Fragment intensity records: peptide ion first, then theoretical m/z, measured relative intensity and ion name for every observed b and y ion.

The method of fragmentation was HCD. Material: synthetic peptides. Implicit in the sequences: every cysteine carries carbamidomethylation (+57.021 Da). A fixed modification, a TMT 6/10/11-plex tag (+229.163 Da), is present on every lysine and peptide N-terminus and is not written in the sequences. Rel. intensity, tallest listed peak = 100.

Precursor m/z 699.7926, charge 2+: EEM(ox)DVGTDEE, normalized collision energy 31
- 148.060/39 [y1]
- 277.103/23 [y2]
- 359.213/6 [b1]
- 392.130/12 [y3]
- 635.291/14 [b3]
- 750.318/100 [b4]
- 849.386/91 [b5]
- 906.408/26 [b6]
- 1007.455/29 [b7]
- 1122.482/31 [b8]
- 1251.525/11 [b9]

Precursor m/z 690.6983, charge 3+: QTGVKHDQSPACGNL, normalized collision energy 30
- 132.102/2 [y1]
- 246.145/10 [y2]
- 358.229/2 [b1]
- 459.276/2 [b2]
- 463.197/10 [y4]
- 486.816/20 [b5^2]
- 555.345/17 [b6^2]
- 612.859/51 [b7^2]
- 615.366/5 [b4]
- 631.287/29 [y6]
- 676.888/49 [b8^2]
- 718.319/7 [y7]
- 720.404/100 [b9^2]
- 768.930/5 [b10^2]
- 804.449/80 [b11^2]
- 884.464/17 [b12^2]
- 912.975/27 [b13^2]
- 969.996/22 [b14^2]
- 1439.801/2 [b9]

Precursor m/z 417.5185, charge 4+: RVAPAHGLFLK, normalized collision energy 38
- 193.639/2 [b1^2]
- 278.692/5 [b3^2]
- 287.847/46 [b6^3]
- 306.854/26 [b7^3]
- 327.218/11 [b4^2]
- 344.549/1 [b8^3]
- 362.737/100 [b5^2]
- 376.276/73 [y1]
- 386.271/2 [b1]
- 431.266/34 [b6^2]
- 459.777/98 [b7^2]
- 489.360/57 [y2]
- 516.319/13 [b8^2]
- 556.377/4 [b3]
- 589.853/1 [b9^2]
- 636.428/31 [y3]
- 646.395/1 [b10^2]
- 653.430/2 [b4]
- 724.467/14 [b5]
- 749.512/2 [y4]
- 806.534/2 [y5]

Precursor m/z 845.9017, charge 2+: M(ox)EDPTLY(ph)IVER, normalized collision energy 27
- 175.119/24 [y1]
- 304.162/12 [y2]
- 377.206/6 [b1]
- 403.230/5 [y3]
- 506.248/10 [b2]
- 516.314/2 [y4]
- 621.275/100 [b3]
- 759.344/4 [y5]
- 932.460/5 [b6]
- 1070.528/98 [y8]
- 1175.489/3 [b7]
- 1185.555/10 [y9]
- 1314.598/2 [y10]
- 1387.642/5 [b9]
- 1516.684/6 [b10]

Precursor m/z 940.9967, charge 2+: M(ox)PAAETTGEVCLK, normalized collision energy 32
- 376.276/48 [y1]
- 377.206/90 [b1]
- 474.258/2 [b2]
- 489.360/19 [y2]
- 545.295/9 [b3]
- 616.333/8 [b4]
- 649.390/48 [y3]
- 745.375/10 [b5]
- 748.459/30 [y4]
- 752.898/29 [y12^2]
- 846.423/5 [b6]
- 877.501/9 [y5]
- 934.523/32 [y6]
- 947.471/4 [b7]
- 1004.492/2 [b8]
- 1035.571/28 [y7]
- 1133.535/6 [b9]
- 1136.618/37 [y8]
- 1232.603/6 [b10]
- 1265.661/21 [y9]
- 1336.698/21 [y10]
- 1392.634/4 [b11]
- 1407.735/7 [y11]
- 1504.788/100 [y12]

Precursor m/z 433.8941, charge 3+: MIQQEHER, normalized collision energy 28
- 175.119/24 [y1]
- 221.114/24 [y3^2]
- 285.635/6 [y4^2]
- 304.162/28 [y2]
- 349.664/4 [y5^2]
- 361.211/60 [b1]
- 413.694/1 [y6^2]
- 441.220/87 [y3]
- 470.236/3 [y7^2]
- 474.295/100 [b2]
- 498.760/6 [b6^2]
- 563.282/6 [b7^2]
- 570.263/54 [y4]
- 602.353/55 [b3]
- 698.322/36 [y5]
- 730.412/15 [b4]
- 826.380/4 [y6]
- 859.455/10 [b5]

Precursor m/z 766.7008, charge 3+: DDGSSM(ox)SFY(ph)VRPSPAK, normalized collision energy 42
- 272.686/16 [y3^2]
- 316.202/3 [y4^2]
- 345.197/53 [b1]
- 364.729/4 [y5^2]
- 376.276/55 [y1]
- 442.779/11 [y6^2]
- 447.313/16 [y2]
- 460.224/96 [b2]
- 492.314/8 [y7^2]
- 517.246/19 [b3]
- 544.366/90 [y3]
- 604.278/23 [b4]
- 613.828/6 [y8^2]
- 631.398/24 [y4]
- 687.363/33 [y9^2]
- 691.310/24 [b5]
- 728.450/100 [y5]
- 730.879/19 [y10^2]
- 838.345/4 [b6]
- 884.552/3 [y6]
- 925.377/4 [b7]

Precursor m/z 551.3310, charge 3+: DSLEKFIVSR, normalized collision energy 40
- 175.119/66 [y1]
- 262.151/11 [y2]
- 345.197/34 [b1]
- 361.219/10 [y3]
- 432.229/14 [b2]
- 474.303/10 [y4]
- 489.819/19 [y6^2]
- 516.310/81 [b5^2]
- 554.340/12 [y7^2]
- 589.845/100 [b6^2]
- 610.882/7 [y8^2]
- 621.372/11 [y5]
- 646.387/66 [b7^2]
- 654.398/60 [y9^2]
- 674.356/15 [b4]
- 695.921/28 [b8^2]
- 739.437/33 [b9^2]

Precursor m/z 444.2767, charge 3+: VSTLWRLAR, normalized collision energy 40
- 175.119/100 [y1]
- 246.156/22 [y2]
- 258.174/4 [y4^2]
- 329.239/41 [b1]
- 351.214/6 [y5^2]
- 359.240/49 [y3]
- 407.756/5 [y6^2]
- 416.271/65 [b2]
- 458.280/5 [y7^2]
- 486.795/17 [b6^2]
- 501.796/24 [y8^2]
- 515.341/3 [y4]
- 517.318/96 [b3]
- 543.337/3 [b7^2]
- 578.856/7 [b8^2]
- 630.402/33 [b4]
- 701.421/5 [y5]
- 816.482/6 [b5]
- 915.552/1 [y7]
- 972.583/4 [b6]
- 1002.584/7 [y8]

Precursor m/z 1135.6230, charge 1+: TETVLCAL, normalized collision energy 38
- 331.218/20 [b1]
- 363.170/2 [y3]
- 460.260/55 [b2]
- 561.308/100 [b3]
- 660.377/61 [b4]
- 773.461/30 [b5]
- 933.491/11 [b6]
- 1004.528/2 [b7]

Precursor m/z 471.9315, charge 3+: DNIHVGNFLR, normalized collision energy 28
- 175.119/12 [y1]
- 288.203/1 [y2]
- 345.197/5 [b1]
- 353.206/2 [y6^2]
- 355.195/100 [b4^2]
- 404.729/17 [b5^2]
- 421.735/22 [y7^2]
- 433.240/6 [b6^2]
- 435.271/4 [y3]
- 459.240/27 [b2]
- 490.262/8 [b7^2]
- 535.299/2 [y9^2]
- 549.314/8 [y4]
- 563.796/10 [b8^2]
- 572.324/100 [b3]
- 606.336/95 [y5]
- 620.338/4 [b9^2]
- 705.404/70 [y6]
- 709.383/10 [b4]
- 842.463/6 [y7]

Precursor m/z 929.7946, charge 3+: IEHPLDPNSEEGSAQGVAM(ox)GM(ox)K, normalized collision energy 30
- 305.182/2 [b3^2]
- 343.254/5 [b1]
- 364.188/5 [y4^2]
- 376.276/17 [y1]
- 399.706/6 [y5^2]
- 410.250/3 [b5^2]
- 467.763/31 [b6^2]
- 472.297/20 [b2]
- 523.311/5 [y2]
- 541.780/3 [y8^2]
- 573.311/8 [b8^2]
- 580.333/25 [y3]
- 609.356/67 [b3]
- 616.827/7 [b9^2]
- 681.349/14 [b10^2]
- 706.409/6 [b4]
- 727.368/11 [y4]
- 745.870/18 [b11^2]
- 774.381/15 [b12^2]
- 798.405/27 [y5]
- 817.897/16 [b13^2]
- 819.493/22 [b5]
- 853.415/10 [b14^2]
- 897.474/9 [y6]
- 917.444/13 [b15^2]
- 934.520/100 [b6]
- 945.955/13 [b16^2]
- 954.495/20 [y7]
- 995.489/4 [b17^2]
- 1031.008/4 [b18^2]
- 1082.554/10 [y8]
- 1145.615/7 [b8]
- 1153.591/5 [y9]
- 1297.644/5 [y11]
- 1361.690/4 [b10]
- 1426.687/2 [y12]
- 1490.732/5 [b11]

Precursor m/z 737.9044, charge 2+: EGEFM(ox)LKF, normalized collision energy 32
- 359.213/58 [b1]
- 416.234/14 [b2]
- 523.344/47 [y2]
- 545.277/75 [b3]
- 636.428/28 [y3]
- 655.365/100 [b7^2]
- 692.345/40 [b4]
- 783.464/12 [y4]
- 839.381/16 [b5]
- 930.532/23 [y5]
- 952.465/12 [b6]
- 1059.575/7 [y6]
- 1116.596/35 [y7]

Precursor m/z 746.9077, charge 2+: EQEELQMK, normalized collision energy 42
- 359.213/90 [b1]
- 376.276/74 [y1]
- 487.271/47 [b2]
- 507.316/54 [y2]
- 616.314/61 [b3]
- 635.375/25 [y3]
- 745.357/100 [b4]
- 748.459/19 [y4]
- 858.441/34 [b5]
- 877.501/12 [y5]
- 986.499/23 [b6]